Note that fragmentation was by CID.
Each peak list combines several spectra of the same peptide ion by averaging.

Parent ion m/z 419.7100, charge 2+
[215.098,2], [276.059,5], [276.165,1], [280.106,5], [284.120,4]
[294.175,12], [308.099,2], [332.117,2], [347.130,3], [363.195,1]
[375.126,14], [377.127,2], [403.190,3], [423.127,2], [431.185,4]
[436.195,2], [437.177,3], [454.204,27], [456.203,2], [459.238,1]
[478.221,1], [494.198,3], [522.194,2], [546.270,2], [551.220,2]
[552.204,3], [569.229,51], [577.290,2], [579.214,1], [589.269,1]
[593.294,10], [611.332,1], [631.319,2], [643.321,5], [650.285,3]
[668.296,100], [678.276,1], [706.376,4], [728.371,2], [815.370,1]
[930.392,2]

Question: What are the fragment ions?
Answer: 276.165 -> y2-18 | 294.175 -> y2 | 423.127 -> int(DC(cam)F) | 436.195 -> y3-18 | 437.177 -> y3-17 | 454.204 -> y3 | 522.194 -> int(VDC(cam)F) | 551.220 -> y4-18 | 552.204 -> y4-17 | 569.229 -> y4 | 650.285 -> y5-18 | 668.296 -> y5

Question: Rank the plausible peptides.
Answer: GIVDC(cam)FK
Confidence in the match: 99%

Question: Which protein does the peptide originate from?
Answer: ADP,ATP carrier protein 1, mitochondrial (ANT1, P04709), residues 133 to 139.

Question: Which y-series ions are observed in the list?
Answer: y2, y3, y4 and y5.

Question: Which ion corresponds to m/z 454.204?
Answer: The annotation at m/z 454.204 is y3, which stands for the last 3 residues (CFK), charge 1+.